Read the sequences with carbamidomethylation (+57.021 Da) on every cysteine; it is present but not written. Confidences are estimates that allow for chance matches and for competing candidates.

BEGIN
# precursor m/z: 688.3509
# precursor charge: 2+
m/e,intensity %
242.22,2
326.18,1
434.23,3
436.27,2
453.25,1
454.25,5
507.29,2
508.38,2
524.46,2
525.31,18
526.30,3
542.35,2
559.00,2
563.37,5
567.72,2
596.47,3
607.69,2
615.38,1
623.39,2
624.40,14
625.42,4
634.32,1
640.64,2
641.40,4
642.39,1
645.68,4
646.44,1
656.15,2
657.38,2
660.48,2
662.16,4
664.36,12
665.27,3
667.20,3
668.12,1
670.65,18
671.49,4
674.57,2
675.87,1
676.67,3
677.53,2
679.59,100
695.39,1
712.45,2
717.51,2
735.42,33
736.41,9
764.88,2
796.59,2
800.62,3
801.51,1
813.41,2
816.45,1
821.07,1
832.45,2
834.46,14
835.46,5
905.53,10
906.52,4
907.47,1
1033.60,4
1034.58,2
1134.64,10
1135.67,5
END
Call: QLTQAVATETGEK (confidence 0.99)
Modified residues: none; Calculated mass: 1374.6991 Da; Precursor mass error: -8.6 ppm; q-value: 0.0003; From protein: WIBG Mago-binding domain-containing protein (CHLRE_06g279250v5, A8J1Y0); Residues: 4-16; Taxon: Chlamydomonas reinhardtii
What each peak is: 434.23 y4; 563.37 y5; 664.36 y6; 735.42 y7; 834.46 y8; 905.53 y9; 1033.60 y10; 1134.64 y11; 542.35 b5; 641.40 b6; 508.38 y10-H2O 2+; 454.25 b4-NH3; 525.31 b5-NH3; 623.39 b6-H2O; 624.40 b6-NH3 or y12 2+; 679.59 prec-H2O 2+; 526.30 b5-NH3 isotope; 642.39 b6 isotope; 665.27 y6 isotope; 736.41 y7 isotope; 835.46 y8 isotope; 906.52 y9 isotope; 1034.58 y10 isotope; 1135.67 y11 isotope

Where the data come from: The specimen is from Chlamydomonas reinhardtii. Experimental condition: run type: fraction series; strain: UTEX 2337 (cell wall-less); material: whole cells; extract: nuclear extract (CelLytic PN kit); method: size exclusion fractionation (BioSep-SEC-s4000), Orbitrap Fusion; fraction: 34. Digest: trypsin. Fragment m/z values are accurate only to about 0.5.